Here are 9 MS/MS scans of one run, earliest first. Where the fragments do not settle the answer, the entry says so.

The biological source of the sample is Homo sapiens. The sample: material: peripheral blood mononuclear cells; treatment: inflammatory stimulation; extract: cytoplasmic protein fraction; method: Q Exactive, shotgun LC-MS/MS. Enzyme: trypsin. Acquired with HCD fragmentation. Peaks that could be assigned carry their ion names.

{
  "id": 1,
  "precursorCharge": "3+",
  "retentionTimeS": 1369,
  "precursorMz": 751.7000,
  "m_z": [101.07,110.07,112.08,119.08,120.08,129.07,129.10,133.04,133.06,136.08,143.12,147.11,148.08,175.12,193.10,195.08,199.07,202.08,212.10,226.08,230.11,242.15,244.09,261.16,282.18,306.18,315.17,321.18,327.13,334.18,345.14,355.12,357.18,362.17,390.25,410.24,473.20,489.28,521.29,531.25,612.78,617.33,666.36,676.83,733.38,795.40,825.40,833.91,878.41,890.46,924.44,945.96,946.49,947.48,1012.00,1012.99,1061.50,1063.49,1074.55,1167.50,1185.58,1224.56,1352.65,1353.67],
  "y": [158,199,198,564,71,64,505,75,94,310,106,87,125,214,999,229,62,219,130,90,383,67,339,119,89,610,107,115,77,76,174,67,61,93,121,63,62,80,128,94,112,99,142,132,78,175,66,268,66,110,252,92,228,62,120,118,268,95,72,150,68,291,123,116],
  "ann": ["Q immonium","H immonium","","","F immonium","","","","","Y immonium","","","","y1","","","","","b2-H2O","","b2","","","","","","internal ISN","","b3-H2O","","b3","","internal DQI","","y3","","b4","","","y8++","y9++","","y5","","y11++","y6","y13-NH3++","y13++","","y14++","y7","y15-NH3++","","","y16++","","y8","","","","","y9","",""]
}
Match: TQDQISNIKYHEEFEKSR via the M+1 peak, probability 0.90
Molecular formula: C97H150N28O34; Theoretical neutral mass: 2251.0869 Da; From protein: LIM and SH3 domain protein 1 (LASP1, Q14847)

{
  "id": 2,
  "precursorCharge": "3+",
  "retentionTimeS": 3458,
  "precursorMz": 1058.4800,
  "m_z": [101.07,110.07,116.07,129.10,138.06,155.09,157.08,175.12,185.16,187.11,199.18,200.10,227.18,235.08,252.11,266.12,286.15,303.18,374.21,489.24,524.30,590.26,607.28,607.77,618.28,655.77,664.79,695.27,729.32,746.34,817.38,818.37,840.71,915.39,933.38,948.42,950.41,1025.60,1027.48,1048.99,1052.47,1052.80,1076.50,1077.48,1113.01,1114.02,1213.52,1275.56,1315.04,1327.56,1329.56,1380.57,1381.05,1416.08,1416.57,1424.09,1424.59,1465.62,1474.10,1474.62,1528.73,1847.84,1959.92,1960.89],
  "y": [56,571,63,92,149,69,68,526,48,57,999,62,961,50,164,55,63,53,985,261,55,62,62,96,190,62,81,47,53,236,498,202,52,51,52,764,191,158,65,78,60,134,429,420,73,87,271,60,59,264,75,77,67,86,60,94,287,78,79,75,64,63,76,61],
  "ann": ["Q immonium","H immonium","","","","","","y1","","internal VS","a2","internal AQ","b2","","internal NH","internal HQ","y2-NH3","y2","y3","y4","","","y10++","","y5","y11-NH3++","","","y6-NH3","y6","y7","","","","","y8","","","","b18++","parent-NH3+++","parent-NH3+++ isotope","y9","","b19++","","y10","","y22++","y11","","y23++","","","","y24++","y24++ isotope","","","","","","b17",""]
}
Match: LLVSMC[Carbamidomethyl]QGNRDENQSINHQMAQEDAQR via the M+1 peak, probability 0.65 / LLVSMC[Carbamidomethyl]QGNRDEN[Deamidated]QSINHQMAQEDAQR, probability 0.10 / LLVSMC[Carbamidomethyl]QGNRDENQ[Deamidated]SINHQMAQEDAQR, probability 0.05

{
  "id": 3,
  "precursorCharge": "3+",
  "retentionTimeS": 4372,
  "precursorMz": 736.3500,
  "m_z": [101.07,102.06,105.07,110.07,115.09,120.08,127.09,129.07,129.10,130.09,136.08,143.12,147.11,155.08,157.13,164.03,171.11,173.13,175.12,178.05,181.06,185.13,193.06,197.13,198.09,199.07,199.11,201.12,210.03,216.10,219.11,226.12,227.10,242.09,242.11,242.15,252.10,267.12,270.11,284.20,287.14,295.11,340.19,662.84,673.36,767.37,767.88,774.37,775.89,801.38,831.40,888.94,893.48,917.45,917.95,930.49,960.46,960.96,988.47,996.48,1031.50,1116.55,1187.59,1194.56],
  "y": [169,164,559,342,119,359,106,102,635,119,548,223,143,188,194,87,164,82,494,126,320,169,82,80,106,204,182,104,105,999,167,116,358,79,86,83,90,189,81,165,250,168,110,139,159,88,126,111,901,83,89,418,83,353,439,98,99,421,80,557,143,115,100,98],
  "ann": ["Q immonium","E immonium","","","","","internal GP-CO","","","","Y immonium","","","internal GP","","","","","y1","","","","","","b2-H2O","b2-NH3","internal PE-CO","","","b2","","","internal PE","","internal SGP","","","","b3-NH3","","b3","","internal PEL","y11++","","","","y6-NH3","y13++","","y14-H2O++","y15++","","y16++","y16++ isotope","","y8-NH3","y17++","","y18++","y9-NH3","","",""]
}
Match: SQASGPEPELYASVC[Carbamidomethyl]AQTRR, probability 0.90
Molecular formula: C91H147N29O33S; Theoretical neutral mass: 2206.0437 Da; From protein: Signaling threshold-regulating transmembrane adapter 1 (SIT1, Q9Y3P8)

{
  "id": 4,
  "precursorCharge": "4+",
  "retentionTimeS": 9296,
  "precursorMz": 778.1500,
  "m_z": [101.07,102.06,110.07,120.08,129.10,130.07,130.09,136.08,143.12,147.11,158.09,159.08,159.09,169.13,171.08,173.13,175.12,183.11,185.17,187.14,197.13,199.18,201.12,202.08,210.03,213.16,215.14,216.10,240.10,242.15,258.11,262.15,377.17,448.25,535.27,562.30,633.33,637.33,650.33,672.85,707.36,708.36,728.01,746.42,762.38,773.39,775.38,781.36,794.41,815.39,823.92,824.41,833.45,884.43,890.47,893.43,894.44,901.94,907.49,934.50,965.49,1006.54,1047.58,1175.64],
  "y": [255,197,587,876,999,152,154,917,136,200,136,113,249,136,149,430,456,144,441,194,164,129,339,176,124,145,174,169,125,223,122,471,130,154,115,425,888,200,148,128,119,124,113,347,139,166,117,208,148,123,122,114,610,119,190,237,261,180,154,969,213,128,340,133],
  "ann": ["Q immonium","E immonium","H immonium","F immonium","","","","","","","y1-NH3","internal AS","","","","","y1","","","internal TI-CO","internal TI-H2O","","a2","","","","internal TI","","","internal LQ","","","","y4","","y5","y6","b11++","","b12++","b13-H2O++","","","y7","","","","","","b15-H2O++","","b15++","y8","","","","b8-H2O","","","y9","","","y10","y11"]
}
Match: LDKFAAEHTIFASN[Deamidated]TSSLQITSIANATTR, probability 0.50 / LDKFAAEHTIFASNTSSLQITSIANATTR via the M+1 peak, probability 0.20 / LDKFAAEHTIFASNTSSLQ[Deamidated]ITSIANATTR, probability 0.20
From protein: Hydroxyacyl-coenzyme A dehydrogenase, mitochondrial (HADH, Q16836)

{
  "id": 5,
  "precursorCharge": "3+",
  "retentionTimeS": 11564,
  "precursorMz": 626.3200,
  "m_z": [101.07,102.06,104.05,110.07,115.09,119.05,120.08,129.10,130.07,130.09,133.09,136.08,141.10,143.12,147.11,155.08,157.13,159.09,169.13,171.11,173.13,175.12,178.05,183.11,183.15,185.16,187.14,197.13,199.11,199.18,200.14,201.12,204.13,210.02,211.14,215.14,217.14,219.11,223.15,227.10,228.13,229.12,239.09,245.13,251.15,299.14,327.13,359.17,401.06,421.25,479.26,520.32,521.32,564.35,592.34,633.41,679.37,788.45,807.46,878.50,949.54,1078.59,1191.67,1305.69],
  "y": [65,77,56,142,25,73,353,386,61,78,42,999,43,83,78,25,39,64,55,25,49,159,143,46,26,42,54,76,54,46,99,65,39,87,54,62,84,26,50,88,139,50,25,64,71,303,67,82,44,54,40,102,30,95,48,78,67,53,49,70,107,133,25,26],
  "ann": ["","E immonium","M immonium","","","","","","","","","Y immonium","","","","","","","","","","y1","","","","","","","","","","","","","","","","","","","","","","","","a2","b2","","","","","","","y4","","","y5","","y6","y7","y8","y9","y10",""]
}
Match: YYMLN[Deamidated]IEAAKDLLYR, probability 0.95
Molecular formula: C87H133N19O25S; Theoretical neutral mass: 1875.9441 Da; From protein: Sorting nexin-5 (SNX5, Q9Y5X3)

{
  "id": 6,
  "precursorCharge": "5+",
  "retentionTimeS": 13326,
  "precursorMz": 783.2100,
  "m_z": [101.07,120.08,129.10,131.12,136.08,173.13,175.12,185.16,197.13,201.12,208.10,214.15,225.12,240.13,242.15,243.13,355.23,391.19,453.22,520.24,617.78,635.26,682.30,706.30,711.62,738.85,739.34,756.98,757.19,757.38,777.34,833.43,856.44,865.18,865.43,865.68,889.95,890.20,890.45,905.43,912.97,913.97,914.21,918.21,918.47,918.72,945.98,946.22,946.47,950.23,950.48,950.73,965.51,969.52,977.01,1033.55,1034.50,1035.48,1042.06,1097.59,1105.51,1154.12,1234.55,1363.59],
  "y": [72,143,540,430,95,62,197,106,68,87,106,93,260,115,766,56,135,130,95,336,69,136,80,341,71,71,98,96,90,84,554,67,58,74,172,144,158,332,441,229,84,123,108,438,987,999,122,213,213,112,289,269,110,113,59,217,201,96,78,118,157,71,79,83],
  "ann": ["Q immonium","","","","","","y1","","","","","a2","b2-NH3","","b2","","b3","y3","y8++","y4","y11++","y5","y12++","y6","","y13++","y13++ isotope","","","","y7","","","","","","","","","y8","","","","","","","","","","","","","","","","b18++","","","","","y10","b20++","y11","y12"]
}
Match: IQLVEEELDRAQERLATALQKLEEAEKAADESER via the M+1 peak, probability 0.90
Molecular formula: C164H276N48O62; Theoretical neutral mass: 3909.9920 Da

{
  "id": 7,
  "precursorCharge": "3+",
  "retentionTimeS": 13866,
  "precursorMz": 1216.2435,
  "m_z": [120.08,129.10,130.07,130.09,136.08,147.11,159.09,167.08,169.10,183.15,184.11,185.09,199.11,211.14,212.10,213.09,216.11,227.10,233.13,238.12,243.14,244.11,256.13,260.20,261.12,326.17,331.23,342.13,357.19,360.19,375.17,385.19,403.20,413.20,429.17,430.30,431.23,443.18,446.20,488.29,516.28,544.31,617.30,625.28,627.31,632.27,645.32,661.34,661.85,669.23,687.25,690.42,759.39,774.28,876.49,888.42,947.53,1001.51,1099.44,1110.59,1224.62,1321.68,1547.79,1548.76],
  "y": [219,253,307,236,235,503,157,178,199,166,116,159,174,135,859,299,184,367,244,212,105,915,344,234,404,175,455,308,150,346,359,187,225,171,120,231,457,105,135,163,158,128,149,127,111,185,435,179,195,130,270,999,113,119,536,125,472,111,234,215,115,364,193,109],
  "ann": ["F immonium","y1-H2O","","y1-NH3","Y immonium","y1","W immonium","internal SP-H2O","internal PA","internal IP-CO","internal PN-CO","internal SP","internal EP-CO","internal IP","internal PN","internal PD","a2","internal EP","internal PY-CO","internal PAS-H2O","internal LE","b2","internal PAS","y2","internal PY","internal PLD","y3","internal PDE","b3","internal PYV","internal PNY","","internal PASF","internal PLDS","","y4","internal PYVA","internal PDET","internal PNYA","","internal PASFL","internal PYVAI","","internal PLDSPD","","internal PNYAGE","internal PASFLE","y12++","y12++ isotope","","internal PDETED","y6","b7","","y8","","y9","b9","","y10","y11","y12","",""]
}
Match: GWIPASFLEPLDSPDETEDPEPNYAGEPYVAIK, probability 0.90
Molecular formula: C167H240N36O56; Theoretical neutral mass: 3645.7039 Da

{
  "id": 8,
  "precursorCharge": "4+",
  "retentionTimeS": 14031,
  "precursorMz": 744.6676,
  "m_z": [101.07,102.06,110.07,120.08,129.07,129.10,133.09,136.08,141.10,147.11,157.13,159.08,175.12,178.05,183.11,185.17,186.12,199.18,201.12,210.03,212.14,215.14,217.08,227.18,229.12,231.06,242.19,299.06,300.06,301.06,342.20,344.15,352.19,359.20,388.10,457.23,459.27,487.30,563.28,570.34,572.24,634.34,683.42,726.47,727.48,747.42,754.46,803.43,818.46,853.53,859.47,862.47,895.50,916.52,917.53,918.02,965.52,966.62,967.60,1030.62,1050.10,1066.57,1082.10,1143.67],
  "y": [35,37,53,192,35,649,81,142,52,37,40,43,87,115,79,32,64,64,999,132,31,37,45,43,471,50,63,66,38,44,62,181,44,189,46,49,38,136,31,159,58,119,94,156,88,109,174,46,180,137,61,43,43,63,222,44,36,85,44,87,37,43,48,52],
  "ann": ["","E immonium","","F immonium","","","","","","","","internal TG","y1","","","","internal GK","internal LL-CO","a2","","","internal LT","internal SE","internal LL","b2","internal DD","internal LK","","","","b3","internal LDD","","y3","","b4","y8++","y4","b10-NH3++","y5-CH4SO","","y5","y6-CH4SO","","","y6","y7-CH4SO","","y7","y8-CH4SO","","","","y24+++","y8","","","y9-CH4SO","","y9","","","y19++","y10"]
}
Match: DLLDDLKSELTGKFEKLIVALM[Oxidation]KPSR, probability 0.99
Molecular formula: C133H227N33O41S; Theoretical neutral mass: 2974.6413 Da; From protein: Annexin A5 (ANXA5, P08758)

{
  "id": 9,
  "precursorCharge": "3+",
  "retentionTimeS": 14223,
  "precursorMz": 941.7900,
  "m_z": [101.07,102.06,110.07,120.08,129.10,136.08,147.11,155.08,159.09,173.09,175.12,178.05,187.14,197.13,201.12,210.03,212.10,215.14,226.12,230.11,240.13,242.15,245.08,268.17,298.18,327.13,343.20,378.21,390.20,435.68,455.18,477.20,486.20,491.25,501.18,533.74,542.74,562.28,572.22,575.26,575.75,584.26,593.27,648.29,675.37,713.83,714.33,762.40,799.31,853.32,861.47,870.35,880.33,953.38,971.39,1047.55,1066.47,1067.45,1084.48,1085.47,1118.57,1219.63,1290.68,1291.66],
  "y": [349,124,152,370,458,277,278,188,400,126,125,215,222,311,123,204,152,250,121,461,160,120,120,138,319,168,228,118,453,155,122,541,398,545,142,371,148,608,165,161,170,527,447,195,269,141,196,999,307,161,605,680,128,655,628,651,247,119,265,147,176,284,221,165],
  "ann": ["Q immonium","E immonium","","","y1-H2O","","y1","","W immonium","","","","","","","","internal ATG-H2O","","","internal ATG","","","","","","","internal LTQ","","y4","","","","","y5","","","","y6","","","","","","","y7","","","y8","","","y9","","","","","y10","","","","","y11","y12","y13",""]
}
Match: [Carbamyl]-M[Oxidation]QDLDEDATLTQLATAWVSLATGGEK, probability 0.90
Molecular formula: C119H191N31O46S; Theoretical neutral mass: 2822.3280 Da; From protein: Coatomer subunit epsilon (COPE, O14579)